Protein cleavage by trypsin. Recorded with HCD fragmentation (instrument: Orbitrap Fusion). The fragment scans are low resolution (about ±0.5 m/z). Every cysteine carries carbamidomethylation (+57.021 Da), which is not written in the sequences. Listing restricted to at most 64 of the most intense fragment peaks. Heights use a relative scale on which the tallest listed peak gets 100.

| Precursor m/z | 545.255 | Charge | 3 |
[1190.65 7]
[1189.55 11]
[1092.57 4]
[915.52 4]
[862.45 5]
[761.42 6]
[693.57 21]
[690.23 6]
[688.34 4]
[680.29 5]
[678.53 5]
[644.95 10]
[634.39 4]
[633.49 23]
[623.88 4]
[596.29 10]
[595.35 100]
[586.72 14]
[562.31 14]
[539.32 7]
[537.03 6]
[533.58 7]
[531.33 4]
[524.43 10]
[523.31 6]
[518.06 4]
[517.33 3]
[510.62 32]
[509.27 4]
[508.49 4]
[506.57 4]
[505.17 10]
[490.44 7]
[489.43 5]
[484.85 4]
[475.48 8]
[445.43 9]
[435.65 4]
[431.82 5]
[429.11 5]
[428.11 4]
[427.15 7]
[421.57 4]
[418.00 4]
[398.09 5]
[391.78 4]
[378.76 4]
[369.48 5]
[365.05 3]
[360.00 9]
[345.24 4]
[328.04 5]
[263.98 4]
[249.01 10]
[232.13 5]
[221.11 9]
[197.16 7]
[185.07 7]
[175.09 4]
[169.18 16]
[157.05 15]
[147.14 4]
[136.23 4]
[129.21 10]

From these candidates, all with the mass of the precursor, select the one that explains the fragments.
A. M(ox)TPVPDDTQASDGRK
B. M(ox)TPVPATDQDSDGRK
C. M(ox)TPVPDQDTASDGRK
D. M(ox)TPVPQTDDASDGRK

Candidate A. b and y ion matches: 16 for A, 11 for B, 13 for C and 13 for D.

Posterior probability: 0.99
Fragment ions:
mz,ion
129.21,y1-H2O
147.14,y1
221.11,a2
249.01,b2
360.00,y3
427.15,b4-H2O
431.82,y8(2+)
445.43,b4
489.43,y9(2+)
524.43,b5-H2O
562.31,y5
586.72,y11-H2O(2+) or y11-NH3(2+)
595.35,y11(2+)
633.49,y6
634.39,y6 M+1
644.95,y12(2+)
693.57,y13(2+)
761.42,y7
862.45,y8
1092.57,y10
1189.55,y11
1190.65,y11 M+1